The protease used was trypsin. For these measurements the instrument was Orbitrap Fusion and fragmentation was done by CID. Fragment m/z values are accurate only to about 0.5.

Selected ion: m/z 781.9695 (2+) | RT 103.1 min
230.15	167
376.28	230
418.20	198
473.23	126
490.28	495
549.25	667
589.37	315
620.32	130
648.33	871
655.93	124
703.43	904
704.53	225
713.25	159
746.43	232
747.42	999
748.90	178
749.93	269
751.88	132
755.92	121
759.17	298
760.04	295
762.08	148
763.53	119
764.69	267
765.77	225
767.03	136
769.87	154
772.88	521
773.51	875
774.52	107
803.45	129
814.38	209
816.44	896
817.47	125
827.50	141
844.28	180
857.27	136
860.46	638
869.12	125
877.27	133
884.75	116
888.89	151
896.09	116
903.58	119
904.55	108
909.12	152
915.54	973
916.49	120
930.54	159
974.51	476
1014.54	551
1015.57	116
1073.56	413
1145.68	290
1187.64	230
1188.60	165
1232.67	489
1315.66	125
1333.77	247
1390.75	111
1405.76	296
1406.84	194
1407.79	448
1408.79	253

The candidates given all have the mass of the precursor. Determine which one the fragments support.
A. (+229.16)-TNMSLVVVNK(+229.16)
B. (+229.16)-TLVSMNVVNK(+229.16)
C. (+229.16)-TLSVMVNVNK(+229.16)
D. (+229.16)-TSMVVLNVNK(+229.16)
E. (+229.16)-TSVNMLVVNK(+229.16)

It's D: (+229.16)-TSMVVLNVNK(+229.16). b and y ions that find a matching peak: 7 for A, 7 for B, 9 for C, 17 for D and 10 for E.

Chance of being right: 99%
Annotated peaks: [(376.28, "y1+"), (490.28, "y2+"), (589.37, "y3+"), (703.43, "y4+"), (816.44, "y5+"), (915.54, "y6+"), (1014.54, "y7+"), (1145.68, "y8+"), (1232.67, "y9+"), (418.20, "b2+"), (549.25, "b3+"), (648.33, "b4+"), (747.42, "b5+"), (860.46, "b6+"), (974.51, "b7+"), (1073.56, "b8+"), (1187.64, "b9+"), (473.23, "y2-NH3+"), (620.32, "a4+"), (772.88, "precursor-H2O++"), (704.53, "y4+ M+1"), (817.47, "y5+ M+1"), (916.49, "y6+ M+1"), (1015.57, "y7+ M+1"), (1188.60, "b9+ M+1")]